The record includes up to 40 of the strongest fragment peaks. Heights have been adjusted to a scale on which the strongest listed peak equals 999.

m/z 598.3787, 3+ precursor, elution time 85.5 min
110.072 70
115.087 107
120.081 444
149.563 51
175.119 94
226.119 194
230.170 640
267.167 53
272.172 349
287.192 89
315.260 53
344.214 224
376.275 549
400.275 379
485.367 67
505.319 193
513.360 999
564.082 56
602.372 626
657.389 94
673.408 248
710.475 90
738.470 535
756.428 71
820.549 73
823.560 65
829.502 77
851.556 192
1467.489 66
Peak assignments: 376.275 is y1 | 505.319 is y2 | 602.372 is y3 | 673.408 is y4 | 829.502 is y6 | 287.192 is b1 | 400.275 is b2 | 513.360 is b3 | 738.470 is b5 | 851.556 is b6 | 485.367 is a3 | 710.475 is a5 | 823.560 is a6 | 226.119 is int(PQ) | 230.170 is cleaved tag
Best candidate: (tmt)-GLLPQLIGVAPEK(tmt)
Confidence: very high
Elemental formula: C78[13C]8H147N17[15N]2O21
Monoisotopic mass: 1792.1228 Da
Bonds covered: 10 of 12
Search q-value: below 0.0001
From protein: Calcium-binding mitochondrial carrier protein Aralar1 (slc25a12, Q6PFM3)
Residues: 393-405
Organism: Danio rerio
Measured neutral mass: 1792.114 Da

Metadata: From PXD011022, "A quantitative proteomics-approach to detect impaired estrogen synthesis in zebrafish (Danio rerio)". The material is from Danio rerio. Sample conditions: material: testis; time: 21 days exposure. The peptides result from digestion with trypsin. Instrument | Q Exactive.